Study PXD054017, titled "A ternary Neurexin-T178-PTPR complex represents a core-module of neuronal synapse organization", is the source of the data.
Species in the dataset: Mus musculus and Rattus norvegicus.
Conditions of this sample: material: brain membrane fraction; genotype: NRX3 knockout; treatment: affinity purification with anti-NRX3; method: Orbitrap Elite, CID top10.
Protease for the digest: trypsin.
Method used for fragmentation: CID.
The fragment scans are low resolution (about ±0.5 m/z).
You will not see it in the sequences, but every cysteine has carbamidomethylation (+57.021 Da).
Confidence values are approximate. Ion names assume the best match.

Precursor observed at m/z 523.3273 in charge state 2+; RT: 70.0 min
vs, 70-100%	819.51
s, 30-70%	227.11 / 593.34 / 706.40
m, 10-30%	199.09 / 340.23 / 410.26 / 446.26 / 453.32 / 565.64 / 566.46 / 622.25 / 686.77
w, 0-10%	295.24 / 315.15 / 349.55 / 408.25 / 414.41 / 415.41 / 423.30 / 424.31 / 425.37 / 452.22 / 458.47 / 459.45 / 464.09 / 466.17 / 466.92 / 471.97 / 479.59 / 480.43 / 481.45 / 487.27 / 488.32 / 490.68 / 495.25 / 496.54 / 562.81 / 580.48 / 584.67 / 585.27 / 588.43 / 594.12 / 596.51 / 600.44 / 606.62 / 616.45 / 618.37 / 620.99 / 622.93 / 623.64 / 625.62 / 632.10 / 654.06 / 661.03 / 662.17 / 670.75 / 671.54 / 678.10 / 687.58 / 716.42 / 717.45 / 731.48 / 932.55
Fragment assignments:
315.15 y3 +PAK
446.26 y4 +M
593.34 y5 +F
706.40 y6 +I
819.51 y7 +L
410.26 y7++
932.55 y8 +L
227.11 b2 +LL
340.23 b3 +L
453.32 b4 +I
600.44 b5 +F
731.48 b6 +M
199.09 a2
425.37 a4
Matches:
#1 LLLIFMPAK, probability 99%
Mods: none
Molecular formula: C52H88N10O10S
Error: -0.5 ppm
Bonds covered: 6 of 8
Order taken from the database: P7-K9